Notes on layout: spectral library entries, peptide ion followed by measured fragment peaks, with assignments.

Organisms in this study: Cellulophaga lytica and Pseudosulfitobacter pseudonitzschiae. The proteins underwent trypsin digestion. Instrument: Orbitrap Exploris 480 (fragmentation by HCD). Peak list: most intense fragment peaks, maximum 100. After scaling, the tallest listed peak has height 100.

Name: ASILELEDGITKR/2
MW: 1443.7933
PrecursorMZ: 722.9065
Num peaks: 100
102.055 3 E immonium
103.506 3
110.071 13
117.845 3
120.081 14
129.102 21
136.076 12
159.076 5 b2
173.128 4 SI-CO internal
175.119 25 y1
185.093 5
185.165 21
199.181 8 IL-CO internal
201.123 4 SI internal
213.160 8
215.139 5 IT internal
227.176 6 IL internal
233.164 5
243.134 12 LE internal
244.165 3 a3
254.150 54 b3-H2O
262.119 3
272.161 33 b3
303.215 4 y2
356.223 7
357.253 6 a4
383.193 8
385.247 16 b4
401.204 6
404.262 10 y3
414.214 6
425.238 5
430.188 4
443.250 3 SILE internal
451.261 4
462.270 4
466.266 8 y8++
486.296 5 a5
496.279 12 b5-H2O
514.286 14 b5
521.782 6 y9-H2O++
524.262 6
530.786 10 y9++
569.317 3
574.368 44 y5
587.329 35 y10++
600.289 3
609.351 4
615.296 5
630.319 5
630.657 6
643.871 15 y11++
655.842 3
664.363 14
665.813 4
678.329 4
687.392 9 y12++
689.397 32 y6
690.385 4
701.330 7
705.335 4
708.331 26
713.897 7 parent-H2O++
737.895 6
750.870 9
751.386 6
765.342 4
794.923 6
795.421 6
800.419 6
809.381 13
818.437 67 y7
829.449 4
830.449 7
850.936 3
876.450 8
876.946 13
880.371 8
885.513 3
886.459 13
890.452 3
899.458 13
899.947 6
913.500 4
914.483 3
931.523 89 y8
937.473 9
995.510 4
999.542 3
1042.556 14 y9-H2O
1043.544 5 y9-NH3
1060.565 100 y9
1066.518 7
1092.522 5
1173.648 57 y10
1185.601 5
1229.575 5
1286.749 5
1330.605 6
1401.664 8
Certainty: 99%

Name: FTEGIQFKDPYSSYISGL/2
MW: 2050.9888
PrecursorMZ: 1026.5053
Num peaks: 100
120.081 49 F immonium
129.102 33
132.102 21 y1
136.076 100 Y immonium
145.061 14 SG internal
176.107 9
189.124 23 y2
201.124 26 IS internal
221.129 19 a2
223.109 9 YS-CO internal
231.115 18 b2-H2O
233.128 14 PY-CO internal
249.124 28 b2
249.160 16 YI-CO internal
251.103 17 YS internal
261.124 10 PY internal
276.156 47 y3
277.156 12 YI internal
288.118 17 TEG internal
320.121 15
330.145 11 PYS-H2O internal
338.135 9 YSS internal
348.156 17 PYS internal
360.155 22 b3-H2O
364.187 15 SYI internal
378.168 8 b3
389.239 27 y4
401.209 12
417.179 16 b4-H2O
428.214 9 EGIQ internal
435.188 40 b4
451.220 12 SSYI internal
463.185 9 DPYS internal
504.235 8
520.277 45 a5
530.262 22 b5-H2O
548.273 36 b5
565.293 8
570.259 8
598.255 10 PYSSY internal
649.821 21
658.320 18 b6-H2O
659.312 10 b6-NH3
663.824 11 b11++
676.333 34 b6
678.313 8
689.357 8
693.322 10
698.339 15 b12-H2O++
707.332 12 b12++
711.334 11 PYSSYI internal
728.340 9
732.844 42
741.849 47 b13-H2O++
750.853 23 b13++
780.367 9
789.364 8
795.400 9
805.392 20 b7-H2O
809.380 15
809.884 17
814.377 16
818.393 28
823.387 49
825.379 11
826.362 15
832.387 19 b14++
841.381 15
866.416 9
935.426 9
951.496 13 b8
953.439 12
954.453 14
970.438 15
986.486 20 y9
988.446 16
1048.516 12 b9-H2O
1066.523 76 b9
1088.520 8
1098.492 13
1101.528 12
1116.491 12
1135.558 8
1144.581 10
1212.587 8 y11-NH3
1229.594 34
1298.626 16
1326.641 26 b11
1341.755 10
1342.755 25
1376.686 18 y12
1413.685 19 b12
1414.724 8
1482.703 24 b13-H2O
1486.717 8 y13-H2O
1487.727 10 y13-H2O iso1
1500.708 28 b13
1504.743 15 y13
1663.770 30 b14
1664.743 13
Certainty: 99%

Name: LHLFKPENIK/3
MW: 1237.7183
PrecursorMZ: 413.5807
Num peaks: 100
102.055 3 E immonium
104.053 30
110.071 21 H immonium
120.081 64 F immonium
129.102 100 y1-H2O
130.086 28 y1-NH3
136.076 7
141.102 3
147.113 45 y1
157.134 12
166.062 6
175.120 4
185.129 4
186.125 4
193.098 6
197.166 3
199.181 21
203.086 6
207.114 5
223.157 5 a2
227.176 6
233.166 3
234.124 6
240.135 3
242.151 6
242.187 9 y2-H2O
251.150 16 b2
260.197 18 y2
261.633 3
262.135 4
276.132 5
286.140 3
300.672 6 y5++
313.185 3
331.235 29
332.193 3
341.146 4 PEN internal
350.153 3
356.674 3
364.236 6 b3
364.721 3 y6++
371.228 3
375.885 22 y9+++
377.732 4
382.196 4
382.692 4
391.197 16
395.181 7
396.191 3
396.700 5
397.204 7
439.243 3
439.749 4
452.228 6
453.745 3
454.246 7
460.240 3
462.276 28
468.744 6
470.242 5
472.324 3
475.919 5
476.265 5
481.761 4 b8-NH3++
490.276 4 b8++
494.798 7 y8++
503.277 3 y4
513.614 4
516.280 4
520.286 3
522.278 3
525.287 12
550.257 3
551.258 5
563.326 4 y9++
572.297 3
573.381 4
574.376 4
581.827 6
585.410 18
600.335 17 y5
604.322 4
605.325 8
609.344 4
640.324 8
649.327 7
679.345 3
696.379 4
698.496 10
713.366 8
728.430 5 y6
799.403 3
817.400 8
854.450 6
875.500 4 y7
912.485 3
930.485 3
936.483 3
964.483 6
1059.541 3
Certainty: 99%

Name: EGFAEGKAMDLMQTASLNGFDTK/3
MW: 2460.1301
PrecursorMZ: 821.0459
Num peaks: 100
101.071 9 Q immonium
104.053 20 M immonium
120.081 32 F immonium
129.102 27 y1-H2O
136.076 15
147.113 5 y1
157.134 9
169.134 10
175.119 9
185.092 7
185.127 7
187.072 6 b2
197.129 7
202.083 9
212.104 11
219.112 6
228.136 5
230.077 47
233.165 6
242.113 7
248.160 11 y2
261.160 5
267.151 6
284.162 7
295.145 11
315.168 8 EGK internal
316.130 6 b3-H2O
326.141 6
334.140 7 b3
343.161 58
355.197 10
363.186 8 y3
366.182 17
373.207 6
387.166 7 b4-H2O
398.280 17
490.232 8
501.245 6
502.267 8
518.727 5 b10++
520.277 5
567.278 14 y5
575.266 7 b11++
582.284 10 y11-H2O++
586.769 13
587.270 24
616.309 8
681.320 26 y6
687.345 9
689.811 5
690.321 6
728.847 6
746.339 7 b14-H2O++
746.833 11 b14-NH3++
747.343 11
752.321 5
786.848 21
790.381 6 b8
791.375 10
794.407 16 y7
795.361 100
850.407 17
868.387 9
876.895 34
881.438 43 y8
903.403 6 b9-H2O
912.415 16
920.425 8
921.412 10 b9
928.413 5
952.475 36 y9
977.435 6
985.947 18
987.465 13
1007.443 23
1008.450 26 a10
1018.431 12 b10-H2O
1036.448 19 b10
1053.522 37 y10
1059.487 10
1059.972 8
1075.490 6
1101.513 14
1120.532 13
1121.535 21 a11
1131.515 10 b11-H2O
1149.526 19 b11
1164.559 14 y11-NH3
1172.530 26
1173.534 44
1181.579 12 y11
1241.694 7
1242.691 27
1264.567 7
1267.587 8
1268.604 17
1280.563 15 b12
1369.656 7
1456.690 6
1589.718 20
Certainty: 90%

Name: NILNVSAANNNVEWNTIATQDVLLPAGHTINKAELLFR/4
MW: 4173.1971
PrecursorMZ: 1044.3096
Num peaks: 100
136.076 11
147.113 4
159.092 14 W immonium
200.140 27 a2
228.134 29 b2
327.204 4 LNV internal
341.219 16 b3
384.168 4
455.262 13 b4
515.247 4
537.301 8 b5-NH3
539.292 35
554.331 22 b5
620.824 21
641.362 5 b6
644.832 23
654.289 4
671.318 4
687.378 7
694.384 5 b7-H2O
695.378 5 b7-NH3
701.373 13
702.361 7
712.398 5 b7
721.413 4
729.884 14
737.869 9
741.414 4
742.407 4
766.416 7 b8-NH3
771.403 47
775.439 4 y14-NH3++
780.410 21
783.439 4 b8
783.942 43 y14++
787.409 5
788.445 4
800.367 4
806.933 9
808.919 4
818.391 5
820.938 33
829.942 8
840.492 15 y15++
852.460 5
856.454 17
865.463 19
865.953 8
869.424 5
877.930 4
897.030 18 y16++
931.481 6
938.006 6
946.560 11 y17++
980.512 5
1004.075 14 y18++
1004.576 20 y18++ iso1
1011.529 4 b10
1030.566 9
1038.871 5
1059.590 8 y19-NH3++
1068.112 10 y19++
1077.577 100
1118.632 29 y20++
1125.566 4 b11
1145.139 4 y21-H2O++
1146.137 7
1154.146 47 y21++
1155.632 10
1159.614 4
1207.628 4 y33+++
1210.693 13 y22++
1211.193 21 y22++ iso1
1224.639 5 b12
1240.643 32 y34+++
1261.221 13 y23++
1288.652 12
1309.740 7 y24-NH3++
1310.717 4
1318.276 14
1318.744 20
1319.719 7
1353.674 7 b13
1401.745 10
1403.716 29
1404.678 9
1411.277 9 y25++
1458.755 7
1467.299 8 y26-NH3++
1474.754 28
1475.828 21
1476.299 15
1525.826 5
1559.810 6
1566.872 21 y14
1568.900 6
1573.821 4 y28-NH3++
1658.895 6
1729.914 6
1892.974 4
Certainty: 99%

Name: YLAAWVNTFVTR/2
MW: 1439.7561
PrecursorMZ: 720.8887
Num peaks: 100
113.619 2
119.050 2
120.081 40 F immonium
129.102 24
129.406 3
130.086 3
136.076 100 Y immonium
136.089 4
141.103 5
143.081 2 AA internal
147.114 5
159.092 16 W immonium
169.098 8
175.120 6 y1
183.149 4
185.130 4 LA internal
187.088 3
211.145 6
235.109 3
242.188 3
249.160 75 a2
256.166 5 LAA internal
258.123 5 AW internal
258.157 4 y2-H2O
275.209 5
276.169 3 y2
277.155 59 b2
283.144 50
283.182 3
286.157 2 WV internal
306.146 2
311.140 6
324.229 4
329.162 11 AAW internal
348.192 42 b3
357.195 2 AWV internal
366.178 4
375.236 6 y3
377.143 3
384.188 5
388.294 4
391.236 4 a4
392.184 3
393.142 2
414.249 3
418.213 3
419.231 11 b4
428.228 3 AAWV internal
437.313 2
492.223 5
503.247 3
503.320 7
511.774 3 y8++
513.247 5
514.243 2
522.301 6 y4
531.257 4
532.267 3
534.272 2
540.208 3
577.312 5
578.307 2
605.318 5
616.400 7
623.352 11 y5
640.364 2
659.359 2
664.414 10
694.316 3
704.377 3 b6
737.396 58 y6
779.469 10
788.443 3
788.926 2
818.452 2 y7-H2O
836.464 74 y7
836.665 3
876.935 3
895.491 5
905.517 6
916.462 3
916.944 3
923.391 5
924.961 4
925.463 7
926.535 5
990.540 2
1004.582 9
1005.540 3
1022.544 84 y8
1041.567 4
1093.578 44 y9
1117.675 5
1147.601 3 b10-H2O
1155.602 5
1164.618 91 y10
1277.700 3 y11
1318.679 6
1319.680 6
1466.738 4
Certainty: 99%